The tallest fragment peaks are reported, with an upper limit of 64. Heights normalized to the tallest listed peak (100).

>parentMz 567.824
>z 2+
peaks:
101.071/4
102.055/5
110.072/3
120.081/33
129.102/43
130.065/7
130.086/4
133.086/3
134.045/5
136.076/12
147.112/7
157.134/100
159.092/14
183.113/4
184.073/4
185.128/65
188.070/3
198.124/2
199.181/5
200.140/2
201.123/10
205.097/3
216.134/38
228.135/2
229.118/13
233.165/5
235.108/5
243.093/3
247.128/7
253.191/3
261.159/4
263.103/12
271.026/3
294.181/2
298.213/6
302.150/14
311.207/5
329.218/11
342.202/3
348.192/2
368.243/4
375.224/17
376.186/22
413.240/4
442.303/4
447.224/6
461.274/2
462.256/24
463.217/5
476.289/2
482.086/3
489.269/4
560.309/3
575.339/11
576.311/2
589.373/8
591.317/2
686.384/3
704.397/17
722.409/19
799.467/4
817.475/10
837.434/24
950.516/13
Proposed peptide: ALLDFLSKLD 99%
Mods: none | Chemical formula: C53H87N11O16 | Calculated monoisotopic mass: 1133.6332 Da | Bonds covered: 8 of 9 | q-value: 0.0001 | From protein: Protein ABHD14A (abhd14a, Q1LV46) | Residues: 261-270 | Measured neutral mass: 1133.633 Da
Fragment assignments: y1 at 134.045; y2 at 247.128; y3 at 375.224; y4 at 462.256; y5 at 575.339; y6 at 722.409; y7 at 837.434; y8 at 950.516; b2 at 185.128; b3 at 298.213; b4 at 413.240; b5 at 560.309; y2-H2O at 229.118; y6-H2O at 704.397; a2 at 157.134; int LS-H2O at 183.113; int SK-H2O at 198.124; int LS at 201.123; int SK at 216.134; int FL-CO at 233.165; int DF-CO at 235.108; int FL at 261.159; int DF at 263.103; int LSK-H2O at 311.207; int LSK at 329.218; int LLD at 342.202; int FLS at 348.192; int LDF at 376.186; int LSKL at 442.303; int DFLS at 463.217; int FLSK at 476.289; int LLDF at 489.269; Imm-F at 120.081

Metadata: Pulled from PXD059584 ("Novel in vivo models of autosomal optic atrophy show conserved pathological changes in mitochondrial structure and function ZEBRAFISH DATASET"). Sample from Danio rerio. Conditions of this sample: material: larval heads. Digestion protease: trypsin. MS/MS acquired on Q Exactive. Fragment peaks have been charge-reduced to 1+ wherever their charge could be determined.